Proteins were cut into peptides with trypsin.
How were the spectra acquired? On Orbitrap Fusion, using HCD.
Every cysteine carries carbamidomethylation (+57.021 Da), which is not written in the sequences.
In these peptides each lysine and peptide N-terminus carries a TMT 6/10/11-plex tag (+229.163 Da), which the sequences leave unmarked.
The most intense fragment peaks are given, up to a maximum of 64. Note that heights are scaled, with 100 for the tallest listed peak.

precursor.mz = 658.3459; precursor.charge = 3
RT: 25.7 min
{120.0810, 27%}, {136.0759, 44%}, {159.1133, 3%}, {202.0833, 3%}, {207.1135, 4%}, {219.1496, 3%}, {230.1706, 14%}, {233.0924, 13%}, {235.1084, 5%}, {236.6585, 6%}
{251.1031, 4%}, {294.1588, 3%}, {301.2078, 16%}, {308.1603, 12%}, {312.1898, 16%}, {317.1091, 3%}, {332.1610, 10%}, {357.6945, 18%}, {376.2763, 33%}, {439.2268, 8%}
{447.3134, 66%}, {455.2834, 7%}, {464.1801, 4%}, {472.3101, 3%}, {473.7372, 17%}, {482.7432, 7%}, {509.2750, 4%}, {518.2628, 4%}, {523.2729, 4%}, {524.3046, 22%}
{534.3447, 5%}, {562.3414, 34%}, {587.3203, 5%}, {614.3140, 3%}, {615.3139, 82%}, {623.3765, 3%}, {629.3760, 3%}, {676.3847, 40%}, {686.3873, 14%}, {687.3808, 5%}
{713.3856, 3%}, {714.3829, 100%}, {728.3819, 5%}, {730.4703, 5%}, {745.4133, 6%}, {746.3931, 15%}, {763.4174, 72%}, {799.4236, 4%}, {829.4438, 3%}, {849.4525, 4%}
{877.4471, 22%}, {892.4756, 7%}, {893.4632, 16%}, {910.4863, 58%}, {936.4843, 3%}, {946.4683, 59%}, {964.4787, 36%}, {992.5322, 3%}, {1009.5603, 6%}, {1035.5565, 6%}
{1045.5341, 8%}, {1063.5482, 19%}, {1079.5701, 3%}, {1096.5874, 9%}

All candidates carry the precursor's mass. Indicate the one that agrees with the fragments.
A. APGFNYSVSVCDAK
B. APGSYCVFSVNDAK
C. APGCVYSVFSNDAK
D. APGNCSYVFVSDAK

C, sequence APGCVYSVFSNDAK. Matching b and y ions: 5 for A, 8 for B, 15 for C and 5 for D.

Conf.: 99%
Fragment ions:
714.3829 b5
615.3139 b4
763.4174 y5
447.3134 y2
946.4683 b7-H2O
910.4863 y6
136.0759 imm(Y)
676.3847 y4
964.4787 b7
562.3414 y3
376.2763 y1
120.0810 imm(F)
877.4471 b6
1063.5482 b8
893.4632 y6-NH3
301.2078 b1
746.3931 y5-NH3
686.3873 a5
230.1706 cleaved tag
233.0924 internal YS-H2O
1096.5874 y8
1045.5341 b8-H2O
455.2834 b3
892.4756 y6-H2O
1009.5603 y7
1035.5565 a8
745.4133 y5-H2O
587.3203 a4
235.1084 internal FS
849.4525 a6
251.1031 internal YS
207.1135 internal FS-CO
464.1801 internal FSND
1079.5701 y8-NH3
936.4843 a7
202.0833 internal SN
992.5322 y7-NH3
317.1091 internal SND